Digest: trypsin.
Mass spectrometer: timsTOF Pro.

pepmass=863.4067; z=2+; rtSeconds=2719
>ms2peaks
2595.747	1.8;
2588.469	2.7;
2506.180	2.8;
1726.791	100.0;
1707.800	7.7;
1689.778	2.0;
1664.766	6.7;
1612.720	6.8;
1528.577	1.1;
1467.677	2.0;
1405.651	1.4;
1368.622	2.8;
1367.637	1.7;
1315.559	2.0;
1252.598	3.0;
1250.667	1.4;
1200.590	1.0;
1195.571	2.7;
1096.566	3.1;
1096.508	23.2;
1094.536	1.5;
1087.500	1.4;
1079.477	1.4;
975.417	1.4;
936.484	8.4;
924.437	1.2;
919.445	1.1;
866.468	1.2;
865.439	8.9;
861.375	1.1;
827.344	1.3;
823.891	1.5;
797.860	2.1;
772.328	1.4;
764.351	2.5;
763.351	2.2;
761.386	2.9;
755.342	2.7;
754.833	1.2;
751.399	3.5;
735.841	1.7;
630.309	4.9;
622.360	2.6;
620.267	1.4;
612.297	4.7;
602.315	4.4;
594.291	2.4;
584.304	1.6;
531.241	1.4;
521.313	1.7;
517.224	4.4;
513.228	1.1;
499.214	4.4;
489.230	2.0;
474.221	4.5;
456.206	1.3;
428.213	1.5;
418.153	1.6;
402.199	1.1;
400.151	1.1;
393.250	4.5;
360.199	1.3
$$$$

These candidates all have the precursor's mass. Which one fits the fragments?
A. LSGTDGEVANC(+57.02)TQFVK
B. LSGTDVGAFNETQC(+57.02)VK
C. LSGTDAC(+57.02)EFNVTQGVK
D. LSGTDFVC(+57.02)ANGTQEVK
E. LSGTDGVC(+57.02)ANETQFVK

The answer is E, LSGTDGVC(+57.02)ANETQFVK.

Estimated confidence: firm
Peak identities: 393.250 (y3), 521.313 (y4), 622.360 (y5), 751.399 (y6), 865.439 (y7), 936.484 (y8), 1096.508 (y9), 1195.571 (y10), 1252.598 (y11), 1367.637 (y12), 763.351 (y14++), 1612.720 (y15), 474.221 (b5), 531.241 (b6), 630.309 (b7), 861.375 (b9), 975.417 (b10), 919.445 (y8-NH3), 1079.477 (y9-NH3), 754.833 (y14-NH3++), 797.860 (y15-H2O++), 456.206 (b5-H2O), 513.228 (b6-H2O), 612.297 (b7-H2O), 772.328 (b8-H2O), 1315.559 (b13-H2O), 602.315 (a7)